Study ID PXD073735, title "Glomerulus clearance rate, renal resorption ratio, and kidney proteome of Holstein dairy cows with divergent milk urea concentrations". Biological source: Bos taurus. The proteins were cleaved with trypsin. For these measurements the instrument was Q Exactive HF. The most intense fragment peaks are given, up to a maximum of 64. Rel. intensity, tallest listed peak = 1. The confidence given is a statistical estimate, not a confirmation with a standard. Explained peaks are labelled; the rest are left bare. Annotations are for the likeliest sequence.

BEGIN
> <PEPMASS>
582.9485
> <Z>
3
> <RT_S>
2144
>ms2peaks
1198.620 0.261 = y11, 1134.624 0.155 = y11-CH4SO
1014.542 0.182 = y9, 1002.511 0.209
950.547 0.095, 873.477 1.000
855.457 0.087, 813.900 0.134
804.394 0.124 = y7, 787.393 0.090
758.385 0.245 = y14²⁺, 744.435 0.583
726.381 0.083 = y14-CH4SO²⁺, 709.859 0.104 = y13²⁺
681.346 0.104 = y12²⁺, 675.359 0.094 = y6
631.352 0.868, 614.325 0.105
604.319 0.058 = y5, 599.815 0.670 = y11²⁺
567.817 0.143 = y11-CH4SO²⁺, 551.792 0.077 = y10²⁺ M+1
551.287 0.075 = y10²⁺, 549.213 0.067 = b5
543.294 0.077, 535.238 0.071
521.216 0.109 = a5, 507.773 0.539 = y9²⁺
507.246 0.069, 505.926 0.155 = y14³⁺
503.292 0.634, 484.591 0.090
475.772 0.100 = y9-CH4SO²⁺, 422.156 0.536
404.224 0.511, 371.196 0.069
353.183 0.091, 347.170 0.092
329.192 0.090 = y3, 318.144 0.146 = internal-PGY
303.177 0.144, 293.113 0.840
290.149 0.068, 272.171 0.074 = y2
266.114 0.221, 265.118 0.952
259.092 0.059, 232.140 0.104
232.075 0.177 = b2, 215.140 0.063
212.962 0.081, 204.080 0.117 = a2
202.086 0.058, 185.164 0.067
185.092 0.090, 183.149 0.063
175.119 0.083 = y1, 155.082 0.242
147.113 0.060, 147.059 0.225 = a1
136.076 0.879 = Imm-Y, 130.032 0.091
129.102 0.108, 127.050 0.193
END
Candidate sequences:
* C[+71.0371]GPGYPSPLEAM[+15.9949]KGPR, 99%
Mods: propionamide on C1 and oxidation on M12 | Matched intensity: 37% | Bonds covered: 12 of 15 | Organism: Bos taurus
Apparently also in the isolation window: YEELQVTAGR, 2+, precursor 583.29. Ions: 232.140: y2 | 293.113: b2 | 303.177: y3 | 404.224: y4 | 422.156: b3 | 503.292: y5 | 535.238: b4 | 631.352: y6 | 744.435: y7 | 873.477: y8